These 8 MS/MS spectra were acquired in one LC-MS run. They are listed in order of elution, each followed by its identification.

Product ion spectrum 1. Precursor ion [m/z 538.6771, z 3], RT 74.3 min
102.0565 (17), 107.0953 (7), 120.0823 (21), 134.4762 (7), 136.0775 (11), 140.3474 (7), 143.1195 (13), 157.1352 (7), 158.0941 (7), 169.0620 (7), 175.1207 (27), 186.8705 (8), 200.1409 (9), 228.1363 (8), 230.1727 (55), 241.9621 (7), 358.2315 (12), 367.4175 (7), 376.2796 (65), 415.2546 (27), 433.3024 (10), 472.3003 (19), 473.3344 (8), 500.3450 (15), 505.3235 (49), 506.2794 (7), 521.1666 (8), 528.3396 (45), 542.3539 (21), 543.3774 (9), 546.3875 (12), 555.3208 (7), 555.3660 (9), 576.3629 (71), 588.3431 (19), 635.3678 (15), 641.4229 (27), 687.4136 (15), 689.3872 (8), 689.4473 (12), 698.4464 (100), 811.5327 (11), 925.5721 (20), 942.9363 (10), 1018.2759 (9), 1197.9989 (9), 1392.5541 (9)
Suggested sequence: (tmt)-QGLLGINIAEK(tmt) [firm, 99%]
PTMs: a TMT 6/10/11-plex tag on the N-terminus and a TMT 6/10/11-plex tag on K11
Bonds covered: 10 of 10
Source protein: Long-chain specific acyl-CoA dehydrogenase, mitochondrial (Acadl, P51174)
Fragment ions:
- 102.0565: imm(E)
- 200.1409: int IN-CO
- 228.1363: int IN
- 230.1727: intact tag
- 358.2315: b1+
- 376.2796: y1+
- 415.2546: b2+
- 500.3450: a3+
- 505.3235: y2+
- 528.3396: b3+
- 576.3629: y3+
- 641.4229: b4+
- 689.4473: y4+
- 698.4464: b5+
- 811.5327: b6+
- 925.5721: b7+

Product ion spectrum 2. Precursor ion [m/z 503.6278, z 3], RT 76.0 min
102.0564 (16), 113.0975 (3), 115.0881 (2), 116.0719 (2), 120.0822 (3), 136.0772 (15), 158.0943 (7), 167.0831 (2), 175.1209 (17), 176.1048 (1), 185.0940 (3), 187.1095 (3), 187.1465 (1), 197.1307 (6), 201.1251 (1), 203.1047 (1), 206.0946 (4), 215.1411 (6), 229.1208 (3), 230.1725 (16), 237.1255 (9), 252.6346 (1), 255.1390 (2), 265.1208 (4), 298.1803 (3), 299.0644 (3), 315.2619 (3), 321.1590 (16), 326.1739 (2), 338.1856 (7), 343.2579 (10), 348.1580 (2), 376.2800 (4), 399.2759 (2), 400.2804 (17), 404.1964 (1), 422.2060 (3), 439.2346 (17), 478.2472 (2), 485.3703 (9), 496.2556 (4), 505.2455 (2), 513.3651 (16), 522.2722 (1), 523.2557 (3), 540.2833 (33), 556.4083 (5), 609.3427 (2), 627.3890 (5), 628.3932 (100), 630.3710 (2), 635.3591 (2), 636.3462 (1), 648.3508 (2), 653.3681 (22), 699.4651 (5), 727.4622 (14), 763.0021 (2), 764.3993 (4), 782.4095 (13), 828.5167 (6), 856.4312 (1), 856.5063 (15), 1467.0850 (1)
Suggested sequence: (tmt)-LGLDVEITTYR [firm, 99%]
PTMs: a TMT 6/10/11-plex tag on the N-terminus
Bonds covered: 10 of 10
Fragment ions:
- 102.0564: imm(E)
- 136.0772: imm(Y)
- 158.0943: y1-NH3+
- 175.1209: y1+
- 185.0940: int TT-H2O
- 187.1465: int IT-CO
- 197.1307: int IT-H2O
- 201.1251: int LD-CO
- 203.1047: int TT
- 215.1411: int IT
- 229.1208: int LD
- 230.1725: intact tag
- 237.1255: int TY-CO
- 265.1208: int TY
- 315.2619: a1+
- 321.1590: y2-NH3+
- 338.1856: y2+
- 343.2579: b1+
- 400.2804: b2+
- 422.2060: y3-NH3+
- 439.2346: y3+
- 485.3703: a3+
- 513.3651: b3+
- 522.2722: y4-H2O+
- 523.2557: y4-NH3+
- 540.2833: y4+
- 628.3932: b4+
- 635.3591: y5-H2O+
- 636.3462: y5-NH3+
- 653.3681: y5+
- 699.4651: a5+
- 727.4622: b5+
- 764.3993: y6-H2O+
- 782.4095: y6+
- 828.5167: a6+
- 856.5063: b6+

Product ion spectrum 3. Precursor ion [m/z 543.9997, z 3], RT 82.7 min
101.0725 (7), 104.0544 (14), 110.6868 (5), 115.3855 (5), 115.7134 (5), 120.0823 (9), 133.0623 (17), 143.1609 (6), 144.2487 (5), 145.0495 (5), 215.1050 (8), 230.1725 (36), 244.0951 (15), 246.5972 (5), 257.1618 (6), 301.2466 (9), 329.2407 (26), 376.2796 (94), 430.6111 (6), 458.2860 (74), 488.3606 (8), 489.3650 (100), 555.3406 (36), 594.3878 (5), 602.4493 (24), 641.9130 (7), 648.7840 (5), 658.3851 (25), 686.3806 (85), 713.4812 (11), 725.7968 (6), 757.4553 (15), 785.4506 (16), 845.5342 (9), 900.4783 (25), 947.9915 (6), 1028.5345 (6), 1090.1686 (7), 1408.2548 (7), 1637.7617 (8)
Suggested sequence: (tmt)-VEPMVDQLLK(tmt) [firm, 99%]
PTMs: a TMT 6/10/11-plex tag on the N-terminus and a TMT 6/10/11-plex tag on K10
Bonds covered: 9 of 9
Source protein: Isoleucine--tRNA ligase, cytoplasmic (Iars1, Q8BU30)
Fragment ions:
- 101.0725: imm(Q)
- 104.0544: imm(M)
- 215.1050: int VD
- 230.1725: intact tag
- 244.0951: int DQ
- 301.2466: a1+
- 329.2407: b1+
- 376.2796: y1+
- 458.2860: b2+
- 489.3650: y2+
- 555.3406: b3+
- 602.4493: y3+
- 658.3851: a4+
- 686.3806: b4+
- 713.4812: y4-NH3+
- 757.4553: a5+
- 785.4506: b5+
- 845.5342: y5+
- 900.4783: b6+
- 1028.5345: b7+

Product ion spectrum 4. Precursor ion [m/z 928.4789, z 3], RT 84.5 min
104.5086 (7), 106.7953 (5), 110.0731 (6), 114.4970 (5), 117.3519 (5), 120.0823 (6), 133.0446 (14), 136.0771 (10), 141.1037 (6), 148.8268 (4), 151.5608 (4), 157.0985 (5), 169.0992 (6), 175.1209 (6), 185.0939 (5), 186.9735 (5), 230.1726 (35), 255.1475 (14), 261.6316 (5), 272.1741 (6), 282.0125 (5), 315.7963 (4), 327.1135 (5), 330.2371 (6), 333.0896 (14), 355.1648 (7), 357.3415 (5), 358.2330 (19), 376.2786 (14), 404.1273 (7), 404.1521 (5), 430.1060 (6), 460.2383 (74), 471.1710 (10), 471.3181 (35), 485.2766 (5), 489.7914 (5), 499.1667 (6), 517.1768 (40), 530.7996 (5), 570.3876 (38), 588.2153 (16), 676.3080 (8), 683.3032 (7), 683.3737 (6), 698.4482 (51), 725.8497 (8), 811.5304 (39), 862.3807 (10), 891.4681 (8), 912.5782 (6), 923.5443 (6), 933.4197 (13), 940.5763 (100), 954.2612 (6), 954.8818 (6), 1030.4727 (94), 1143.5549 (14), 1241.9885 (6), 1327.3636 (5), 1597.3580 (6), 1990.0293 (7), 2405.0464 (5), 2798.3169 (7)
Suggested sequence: (tmt)-QLVQLEPSC(cam)GDALLPAGETDGMPR [firm, 99%]
PTMs: a TMT 6/10/11-plex tag on the N-terminus and carbamidomethylation on C9
Bonds covered: 13 of 23
Source protein: Transforming, acidic coiled-coil containing protein 2 (Tacc2, E9Q8T1)
Fragment ions:
- 133.0446: imm(C(cam))
- 141.1037: int PA-CO
- 157.0985: int PS-CO
- 169.0992: int PA
- 175.1209: y1+
- 185.0939: int PS
- 230.1726: intact tag
- 255.1475: y2-NH3+
- 272.1741: y2+
- 330.2371: a1+
- 333.0896: int C(cam)GD
- 355.1648: int PAGE
- 358.2330: b1+
- 404.1273: int C(cam)GDA
- 460.2383: y4+
- 471.3181: b2+
- 517.1768: int PSC(cam)GD
- 570.3876: b3+
- 588.2153: int PSC(cam)GDA
- 698.4482: b4+
- 811.5304: b5+
- 862.3807: y8+
- 912.5782: a6+
- 923.5443: b6-NH3+
- 933.4197: y9+
- 940.5763: b6+
- 1030.4727: y10+
- 1143.5549: y11+

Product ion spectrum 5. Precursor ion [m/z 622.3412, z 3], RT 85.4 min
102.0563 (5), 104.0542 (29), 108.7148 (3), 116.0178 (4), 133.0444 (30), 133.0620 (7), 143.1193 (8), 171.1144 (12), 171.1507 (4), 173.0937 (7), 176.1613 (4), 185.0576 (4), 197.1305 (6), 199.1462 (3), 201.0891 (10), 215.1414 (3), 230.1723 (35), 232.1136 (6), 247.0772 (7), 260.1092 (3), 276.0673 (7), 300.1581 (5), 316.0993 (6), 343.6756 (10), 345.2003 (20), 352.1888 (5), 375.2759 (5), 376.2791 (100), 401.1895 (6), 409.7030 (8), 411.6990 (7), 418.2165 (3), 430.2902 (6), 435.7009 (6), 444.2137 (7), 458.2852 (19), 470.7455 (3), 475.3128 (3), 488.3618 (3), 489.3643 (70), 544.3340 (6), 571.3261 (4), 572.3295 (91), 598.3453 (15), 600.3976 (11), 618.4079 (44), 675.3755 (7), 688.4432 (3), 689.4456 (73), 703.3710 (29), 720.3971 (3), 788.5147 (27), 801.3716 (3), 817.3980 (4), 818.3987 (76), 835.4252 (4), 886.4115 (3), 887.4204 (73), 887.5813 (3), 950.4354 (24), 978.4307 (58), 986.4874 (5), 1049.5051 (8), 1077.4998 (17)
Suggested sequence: (tmt)-DLNMDC(cam)VVAEIK(tmt) [firm, 99%]
PTMs: a TMT 6/10/11-plex tag on the N-terminus, carbamidomethylation on C6 and a TMT 6/10/11-plex tag on K12
Bonds covered: 11 of 11
Fragment ions:
- 102.0563: imm(E)
- 104.0542: imm(M)
- 133.0444: imm(C(cam))
- 143.1193: int VA-CO
- 171.1144: int VA
- 171.1507: int VV-CO
- 173.0937: int AE-CO
- 199.1462: int VV
- 201.0891: int AE
- 230.1723: intact tag
- 232.1136: int C(cam)V-CO
- 247.0772: int MD
- 260.1092: int C(cam)V
- 276.0673: int DC(cam)
- 300.1581: int VAE
- 345.2003: b1+
- 376.2791: y1+
- 430.2902: a2+
- 458.2852: b2+
- 489.3643: y2+
- 544.3340: a3+
- 572.3295: b3+
- 600.3976: y3-H2O+
- 618.4079: y3+
- 675.3755: a4+
- 689.4456: y4+
- 703.3710: b4+
- 788.5147: y5+
- 801.3716: b5-NH3+
- 818.3987: b5+
- 887.5813: y6+
- 950.4354: a6+
- 978.4307: b6+
- 1049.5051: a7+
- 1077.4998: b7+

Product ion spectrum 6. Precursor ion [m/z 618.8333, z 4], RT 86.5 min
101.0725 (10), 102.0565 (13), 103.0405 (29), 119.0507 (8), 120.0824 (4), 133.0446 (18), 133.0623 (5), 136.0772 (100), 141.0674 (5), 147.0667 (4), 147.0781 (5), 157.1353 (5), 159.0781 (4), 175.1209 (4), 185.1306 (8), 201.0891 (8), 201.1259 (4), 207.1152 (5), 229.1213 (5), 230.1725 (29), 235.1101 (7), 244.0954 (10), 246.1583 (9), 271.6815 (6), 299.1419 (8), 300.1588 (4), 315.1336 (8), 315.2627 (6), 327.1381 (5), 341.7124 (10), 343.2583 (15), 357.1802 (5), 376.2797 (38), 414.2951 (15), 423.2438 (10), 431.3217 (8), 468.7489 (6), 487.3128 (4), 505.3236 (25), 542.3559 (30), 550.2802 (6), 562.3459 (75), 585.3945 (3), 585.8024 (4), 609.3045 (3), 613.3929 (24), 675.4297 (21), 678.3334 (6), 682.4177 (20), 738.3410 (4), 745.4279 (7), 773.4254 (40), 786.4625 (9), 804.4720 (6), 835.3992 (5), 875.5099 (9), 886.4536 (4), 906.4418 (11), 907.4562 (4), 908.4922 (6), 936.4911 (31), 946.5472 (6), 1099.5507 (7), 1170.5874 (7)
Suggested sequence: (tmt)-IAQAC(cam)YYALDQAAELGEK(tmt) [firm, 99%]
PTMs: a TMT 6/10/11-plex tag on the N-terminus, carbamidomethylation on C5 and a TMT 6/10/11-plex tag on K18
Bonds covered: 15 of 17
Source protein: Trichohyalin (Tchh, A0A0B4J1F9)
Fragment ions:
- 101.0725: imm(Q)
- 102.0565: imm(E)
- 133.0446: imm(C(cam))
- 136.0772: imm(Y)
- 157.1353: int AL-CO
- 185.1306: int AL
- 201.0891: int AE
- 201.1259: int LD-CO
- 207.1152: int YA-CO
- 229.1213: int LD
- 230.1725: intact tag
- 235.1101: int YA
- 244.0954: int DQ
- 299.1419: int YY-CO
- 300.1588: int ALD
- 315.1336: int DQA
- 315.2627: a1+
- 327.1381: int YY
- 343.2583: b1+
- 357.1802: int LDQ
- 376.2797: y1+
- 414.2951: b2+
- 487.3128: y2-H2O+
- 505.3236: y2+
- 542.3559: b3+
- 562.3459: y3+
- 585.3945: a4+
- 613.3929: b4+
- 675.4297: y4+
- 745.4279: a5+
- 773.4254: b5+
- 786.4625: y5-H2O+
- 804.4720: y5+
- 875.5099: y6+
- 908.4922: a6+
- 936.4911: b6+
- 946.5472: y7+
- 1099.5507: b7+
- 1170.5874: b8+

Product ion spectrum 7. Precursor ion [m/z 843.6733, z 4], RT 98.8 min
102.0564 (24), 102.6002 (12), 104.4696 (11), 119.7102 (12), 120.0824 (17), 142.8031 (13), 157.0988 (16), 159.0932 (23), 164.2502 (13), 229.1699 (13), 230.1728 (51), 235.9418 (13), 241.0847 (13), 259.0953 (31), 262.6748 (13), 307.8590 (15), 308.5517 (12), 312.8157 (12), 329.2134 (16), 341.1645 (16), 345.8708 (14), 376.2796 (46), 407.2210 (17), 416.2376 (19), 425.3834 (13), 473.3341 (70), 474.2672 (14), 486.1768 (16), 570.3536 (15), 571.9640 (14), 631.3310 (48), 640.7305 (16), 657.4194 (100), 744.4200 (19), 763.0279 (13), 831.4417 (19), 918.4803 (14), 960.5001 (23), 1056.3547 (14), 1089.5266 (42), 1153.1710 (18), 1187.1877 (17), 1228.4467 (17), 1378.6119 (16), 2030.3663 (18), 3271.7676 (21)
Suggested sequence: (tmt)-ADQSISEEPGWEEEEEELEGIVPSPK(tmt) [good, 90%]
PTMs: a TMT 6/10/11-plex tag on the N-terminus and a TMT 6/10/11-plex tag on K26
Bonds covered: 9 of 25
Source protein: BSD domain-containing protein 1 (Bsdc1, Q80Y55)
Fragment ions:
- 102.0564: imm(E)
- 159.0932: imm(W)
- 230.1728: intact tag
- 241.0847: int EE-H2O
- 259.0953: int EE
- 329.2134: y4++
- 341.1645: int PGW
- 376.2796: y1+
- 416.2376: b2+
- 473.3341: y2+
- 631.3310: b4+
- 657.4194: y4+
- 744.4200: b5+
- 831.4417: b6+
- 960.5001: b7+
- 1089.5266: b8+

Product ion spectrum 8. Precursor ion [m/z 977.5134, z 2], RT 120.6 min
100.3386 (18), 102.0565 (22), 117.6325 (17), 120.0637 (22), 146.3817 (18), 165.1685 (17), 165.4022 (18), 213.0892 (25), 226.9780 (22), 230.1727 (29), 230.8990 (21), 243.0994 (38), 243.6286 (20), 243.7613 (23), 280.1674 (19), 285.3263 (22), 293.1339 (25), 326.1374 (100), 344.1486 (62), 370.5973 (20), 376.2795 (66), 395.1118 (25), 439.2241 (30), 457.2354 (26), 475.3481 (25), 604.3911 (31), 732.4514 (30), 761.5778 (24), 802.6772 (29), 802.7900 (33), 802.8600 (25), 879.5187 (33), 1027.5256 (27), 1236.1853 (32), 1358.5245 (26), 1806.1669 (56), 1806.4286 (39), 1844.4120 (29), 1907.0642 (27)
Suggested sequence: (ac)-AETLEFNDIFQEVK(tmt) [firm, 99%]
PTMs: acetylation on the N-terminus and a TMT 6/10/11-plex tag on K14
Bonds covered: 8 of 13
Source protein: FACT complex subunit SSRP1 (Ssrp1, Q08943)
Fragment ions:
- 102.0565: imm(E)
- 230.1727: intact tag
- 243.0994: b2+
- 326.1374: b3-H2O+
- 344.1486: b3+
- 376.2795: y1+
- 439.2241: b4-H2O+
- 457.2354: b4+
- 475.3481: y2+
- 604.3911: y3+
- 732.4514: y4+
- 879.5187: y5+

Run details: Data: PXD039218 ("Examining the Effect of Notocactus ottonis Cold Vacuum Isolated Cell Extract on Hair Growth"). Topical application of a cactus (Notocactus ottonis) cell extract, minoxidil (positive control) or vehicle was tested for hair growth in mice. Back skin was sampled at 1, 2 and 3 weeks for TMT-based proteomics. Sample conditions: organism: Mus musculus; material: skin; treatment: vehicle (propylene glycol, ethanol, water); time: 1 week; fraction: 4. The protease used was trypsin. Instrument = Q Exactive; fragmentation = HCD.